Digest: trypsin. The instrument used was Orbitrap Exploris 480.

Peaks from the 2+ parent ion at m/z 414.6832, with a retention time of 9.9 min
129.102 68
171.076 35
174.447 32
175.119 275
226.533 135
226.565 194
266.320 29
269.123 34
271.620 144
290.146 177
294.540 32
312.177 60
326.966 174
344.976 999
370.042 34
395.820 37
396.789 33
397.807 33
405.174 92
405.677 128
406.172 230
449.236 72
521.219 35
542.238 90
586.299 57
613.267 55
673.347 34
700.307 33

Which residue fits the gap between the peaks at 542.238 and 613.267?
Gap of 71.029 observed, consistent with residue mass 71.037 for alanine (A).

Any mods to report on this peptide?
No.

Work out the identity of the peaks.
175.119: y1 +R, 290.146: y2 +D, 405.174: y3 +D, 542.238: y4 +H, 271.620: y4++, 613.267: y5 +A, 700.307: y6 +S, 269.123: b3-H2O, 521.219: b5-H2O, 405.677: precursor-H2O++, 406.172: precursor-NH3++

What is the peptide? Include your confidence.
1) QSAHDDR 0.99

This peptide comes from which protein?
Uncharacterized protein (FOMPIDRAFT_40340, S8FMG0, Fomitopsis schrenkii), residues 100 to 106.

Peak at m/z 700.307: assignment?
m/z 700.307 corresponds to y6, i.e. the last 6 residues (SAHDDR), charge 1+.